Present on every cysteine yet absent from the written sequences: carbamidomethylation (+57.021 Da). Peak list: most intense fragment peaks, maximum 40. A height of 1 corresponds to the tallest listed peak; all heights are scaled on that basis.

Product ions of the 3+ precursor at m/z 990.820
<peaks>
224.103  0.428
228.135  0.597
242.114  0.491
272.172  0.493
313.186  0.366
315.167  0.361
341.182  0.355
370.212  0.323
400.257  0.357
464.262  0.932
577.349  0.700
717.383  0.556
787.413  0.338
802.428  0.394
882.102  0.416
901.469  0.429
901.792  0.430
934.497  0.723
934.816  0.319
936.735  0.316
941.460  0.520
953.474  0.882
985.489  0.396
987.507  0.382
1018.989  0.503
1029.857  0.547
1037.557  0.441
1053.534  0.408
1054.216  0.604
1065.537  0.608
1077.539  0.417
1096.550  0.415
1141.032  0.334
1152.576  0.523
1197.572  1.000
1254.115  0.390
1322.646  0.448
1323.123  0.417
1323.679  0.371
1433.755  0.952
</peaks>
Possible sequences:
* NIVHILEDMPSCQPALDHLCELLPR, 90%
Modified residues: only the fixed ones; Formula: C128H208N36O39S3; Matched intensity: 52%; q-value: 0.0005; Protein match: NADPH--cytochrome P450 reductase (PSYICH_LOCUS1634, A0A9P0CGC0); Residues the ladder does not order: N1-I2, E7-D8, P10-Q13, P14-L16, H18-L19, C20-L23, P24-R25
Annotated peaks:
272.17,y2
787.41,y6
1037.56,y8
1152.58,y9
1433.76,y12
717.38,y12^2+
953.47,y16^2+
1018.99,y17^2+
1141.03,y19^2+
1197.57,y20^2+
1254.12,y21^2+
1322.65,y22^2+
228.14,b2
464.26,b4
577.35,b5
934.50,b8
1065.54,b9

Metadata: The sample was prepared from Psylliodes chrysocephalus. Conditions of this sample: material: whole body, adult females (pool of 4). Digestion was done with trypsin. Fragment spectra were generated by HCD and measured on Q Exactive.